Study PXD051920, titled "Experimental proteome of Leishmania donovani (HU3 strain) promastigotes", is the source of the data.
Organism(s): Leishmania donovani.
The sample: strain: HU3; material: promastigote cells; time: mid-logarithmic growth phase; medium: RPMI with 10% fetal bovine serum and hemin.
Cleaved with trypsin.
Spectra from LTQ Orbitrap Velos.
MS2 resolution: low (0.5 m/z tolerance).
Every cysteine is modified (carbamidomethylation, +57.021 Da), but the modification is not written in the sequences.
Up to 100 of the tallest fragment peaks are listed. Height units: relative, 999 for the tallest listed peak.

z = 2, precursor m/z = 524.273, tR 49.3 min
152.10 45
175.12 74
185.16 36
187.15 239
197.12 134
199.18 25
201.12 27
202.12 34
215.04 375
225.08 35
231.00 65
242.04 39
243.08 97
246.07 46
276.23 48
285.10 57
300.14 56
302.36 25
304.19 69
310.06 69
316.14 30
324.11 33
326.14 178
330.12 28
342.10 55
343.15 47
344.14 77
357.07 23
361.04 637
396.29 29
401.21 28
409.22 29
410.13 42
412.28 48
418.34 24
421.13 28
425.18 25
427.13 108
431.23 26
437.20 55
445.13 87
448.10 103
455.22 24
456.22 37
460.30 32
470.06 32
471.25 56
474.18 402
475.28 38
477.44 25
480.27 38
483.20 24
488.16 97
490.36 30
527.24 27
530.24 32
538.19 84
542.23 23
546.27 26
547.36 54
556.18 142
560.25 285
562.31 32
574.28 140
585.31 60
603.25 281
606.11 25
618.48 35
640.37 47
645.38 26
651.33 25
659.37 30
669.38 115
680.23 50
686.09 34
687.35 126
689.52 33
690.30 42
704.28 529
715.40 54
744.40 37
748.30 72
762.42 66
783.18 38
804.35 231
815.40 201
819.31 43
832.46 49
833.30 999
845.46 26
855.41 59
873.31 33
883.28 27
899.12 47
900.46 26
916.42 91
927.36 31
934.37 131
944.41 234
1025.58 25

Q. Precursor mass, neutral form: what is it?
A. 1046.531 Da = 2 × (m/z − 1.00728).

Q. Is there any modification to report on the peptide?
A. No modifications to list.

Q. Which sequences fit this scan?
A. LTETEIGER, firm

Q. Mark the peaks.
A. 175.12 = y1 | 187.15 = a2 | 197.12 = b2-H2O | 215.04 = b2 | 304.19 = y2 | 316.14 = a3 | 326.14 = b3-H2O | 361.04 = y3 | 427.13 = b4-H2O | 445.13 = b4 | 456.22 = y4-H2O | 474.18 = y4 | 475.28 = y4 isotope | 556.18 = b5-H2O | 574.28 = b5 | 585.31 = y5-H2O | 603.25 = y5 | 687.35 = b6 | 704.28 = y6 | 815.40 = y7-H2O | 833.30 = y7 | 855.41 = b8-H2O | 873.31 = b8 | 916.42 = y8-H2O | 934.37 = y8

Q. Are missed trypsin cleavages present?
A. No missed sites.

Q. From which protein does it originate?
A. Eukaryotic translation initiation factor 3 subunit E (CGC20_12920, A0A504X093), residues 86 to 94 (not unique: other genes encoding it, 2).